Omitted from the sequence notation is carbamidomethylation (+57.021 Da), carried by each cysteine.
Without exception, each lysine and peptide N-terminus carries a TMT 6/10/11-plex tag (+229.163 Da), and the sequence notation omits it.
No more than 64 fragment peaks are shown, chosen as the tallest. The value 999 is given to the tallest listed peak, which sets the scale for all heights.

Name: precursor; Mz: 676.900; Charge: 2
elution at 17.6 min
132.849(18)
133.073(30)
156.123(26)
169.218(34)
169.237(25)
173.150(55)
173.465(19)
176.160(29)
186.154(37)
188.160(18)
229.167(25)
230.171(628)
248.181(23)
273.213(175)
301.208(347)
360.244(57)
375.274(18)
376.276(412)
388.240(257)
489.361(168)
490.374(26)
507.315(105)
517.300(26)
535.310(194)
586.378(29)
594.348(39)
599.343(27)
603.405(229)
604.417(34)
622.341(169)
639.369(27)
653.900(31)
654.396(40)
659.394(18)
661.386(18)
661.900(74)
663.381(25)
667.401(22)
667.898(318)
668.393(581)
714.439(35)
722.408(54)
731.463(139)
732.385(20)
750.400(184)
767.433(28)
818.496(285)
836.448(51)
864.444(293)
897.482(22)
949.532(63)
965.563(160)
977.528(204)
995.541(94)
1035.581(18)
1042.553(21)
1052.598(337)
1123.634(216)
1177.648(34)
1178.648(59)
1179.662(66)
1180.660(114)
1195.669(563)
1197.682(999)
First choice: ASFSQNLK (near certain, 99%)
PTMs: only the fixed ones
Formula: C55[13C]8H103N13[15N]2O17
Theoretical neutral mass: 1351.7865 Da
Share of listed intensity explained: 65%
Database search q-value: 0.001
Organism: Chlamydomonas reinhardtii
Precursor neutral mass: 1351.785 Da
Order taken from the database: none
Peak annotations:
230.171: cleaved tag
668.393: precursor-NH3^2
376.276: y1
301.208: b1
1052.598: y7
667.898: precursor-H2O^2
864.444: b6
818.496: y5
388.240: b2
603.405: y3
977.528: b7
535.310: b3
750.400: b5
273.213: a1
622.341: b4
489.361: y2
965.563: y6
731.463: y4
507.315: a3
949.532: a7
360.244: a2
722.408: a5
836.448: a6
594.348: a4
714.439: y4-NH3
586.378: y3-NH3
517.300: b3-H2O
732.385: b5-H2O

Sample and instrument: Source organism: Chlamydomonas reinhardtii. Conditions of this sample: material: extracellular vesicles from culture medium. The proteins underwent trypsin digestion. The instrument in this experiment was Orbitrap Fusion; ions were fragmented by HCD.